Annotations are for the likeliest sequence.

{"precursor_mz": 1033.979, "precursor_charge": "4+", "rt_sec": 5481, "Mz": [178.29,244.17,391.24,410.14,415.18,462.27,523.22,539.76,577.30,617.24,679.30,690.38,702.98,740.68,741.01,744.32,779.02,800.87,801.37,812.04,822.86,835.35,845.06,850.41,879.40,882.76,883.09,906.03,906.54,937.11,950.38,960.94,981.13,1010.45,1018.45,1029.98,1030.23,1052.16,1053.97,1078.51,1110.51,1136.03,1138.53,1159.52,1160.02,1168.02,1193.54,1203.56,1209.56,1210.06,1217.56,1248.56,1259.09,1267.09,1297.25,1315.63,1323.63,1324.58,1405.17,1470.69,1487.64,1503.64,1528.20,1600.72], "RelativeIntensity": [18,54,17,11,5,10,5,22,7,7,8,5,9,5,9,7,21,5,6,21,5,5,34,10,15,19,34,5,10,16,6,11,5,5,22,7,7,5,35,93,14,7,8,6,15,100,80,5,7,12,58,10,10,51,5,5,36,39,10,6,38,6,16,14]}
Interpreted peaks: 244.17 [y2], 391.24 [y3], 462.27 [y4], 577.30 [y5], 690.38 [y6], 850.41 [y7], 1078.51 [y9], 539.76 [y9++], 1193.54 [y10], 1324.58 [y11], 1487.64 [y12], 744.32 [y12++], 1600.72 [y13], 800.87 [y13++], 1138.53 [b10], 822.86 [b14++], 879.40 [b15++], 960.94 [b16++], 1018.45 [b17++], 679.30 [b17+++], 1053.97 [b18++], 702.98 [b18+++], 1110.51 [b19++], 740.68 [b19+++], 1168.02 [b20++], 779.02 [b20+++], 1217.56 [b21++], 812.04 [b21+++], 1267.09 [b22++], 845.06 [b22+++], 1323.63 [b23++], 882.76 [b23+++], 1405.17 [b24++], 937.11 [b24+++], 1470.69 [b25++], 1528.20 [b26++], 1297.25 [b33+++], 1159.52 [b20-NH3++], 410.14 [DFM(ox) internal], 415.18 [DALD internal], 523.22 [DFM(ox)L internal], 617.24 [PMC(cam)LD internal], 741.01 [b19+++ isotope], 801.37 [y13++ isotope], 883.09 [b23+++ isotope], 1160.02 [b20-NH3++ isotope]
ID: TYLNGDHVTHPDFM(ox)LYDALDVVLYMDPMC(cam)LDAFPK (prob. 0.99)
Calculated mass: 4131.8767 Da
Matched intensity: 88%
Species: Schistosoma japonicum
Residues whose order the peaks leave open: T1-H10, P11-M14, P27-M28, P34-K35

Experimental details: Source species: Escherichia coli. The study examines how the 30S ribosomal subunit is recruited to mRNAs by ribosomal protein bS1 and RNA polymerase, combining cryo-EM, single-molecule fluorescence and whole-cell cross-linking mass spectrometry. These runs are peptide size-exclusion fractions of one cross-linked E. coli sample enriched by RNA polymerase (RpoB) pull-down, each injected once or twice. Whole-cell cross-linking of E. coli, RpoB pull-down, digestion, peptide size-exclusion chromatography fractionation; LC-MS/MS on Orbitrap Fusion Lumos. The sample: fraction: peptide SEC fraction 5. Digestion enzyme: trypsin. Tandem mass spectra were obtained on Orbitrap Fusion Lumos by means of HCD fragmentation.